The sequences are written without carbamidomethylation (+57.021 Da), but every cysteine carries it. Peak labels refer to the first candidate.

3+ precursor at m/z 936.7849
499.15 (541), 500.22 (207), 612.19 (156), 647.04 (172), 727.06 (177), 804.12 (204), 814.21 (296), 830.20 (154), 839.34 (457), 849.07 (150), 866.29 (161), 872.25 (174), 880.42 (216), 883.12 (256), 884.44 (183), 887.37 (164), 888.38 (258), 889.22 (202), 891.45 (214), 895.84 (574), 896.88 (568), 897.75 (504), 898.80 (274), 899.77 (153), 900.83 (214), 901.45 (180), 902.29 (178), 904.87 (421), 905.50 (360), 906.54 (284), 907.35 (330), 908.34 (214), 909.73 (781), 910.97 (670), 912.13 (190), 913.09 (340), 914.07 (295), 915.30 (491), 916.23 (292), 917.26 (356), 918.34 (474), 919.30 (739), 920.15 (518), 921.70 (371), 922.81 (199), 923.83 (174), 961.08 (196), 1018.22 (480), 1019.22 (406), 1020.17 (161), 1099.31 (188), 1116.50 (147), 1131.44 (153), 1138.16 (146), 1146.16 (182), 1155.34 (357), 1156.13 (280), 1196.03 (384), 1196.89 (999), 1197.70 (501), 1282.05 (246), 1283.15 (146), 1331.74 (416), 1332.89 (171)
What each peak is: 499.15 y5+ | 500.22 y5+ isotope | 612.19 y6+ | 727.06 y7+ | 804.12 b15++ | 814.21 y8+ | 830.20 b16-H2O++ | 839.34 b16++ | 895.84 b17++ | 915.30 b18-H2O++ | 1018.22 y10+ | 1099.31 b21++ | 1131.44 y11+ | 1155.34 b22++ | 1196.89 y23++ | 1282.05 b25++ | 1331.74 b26++
Matches:
1. TDSIPVDAETMDM[+15.9949]LAALGM[+15.9949]SDLPGVVK, probability 50%
2. TDSIPVDAETM[+15.9949]DMLAALGM[+15.9949]SDLPGVVK, probability 40%
Same sequence; the site is what is uncertain.
Measured neutral mass: 2807.333 Da

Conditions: The peptides come from proteins digested with trypsin. Note that fragmentation was by CID. The fragment scans are low resolution (about ±0.5 m/z).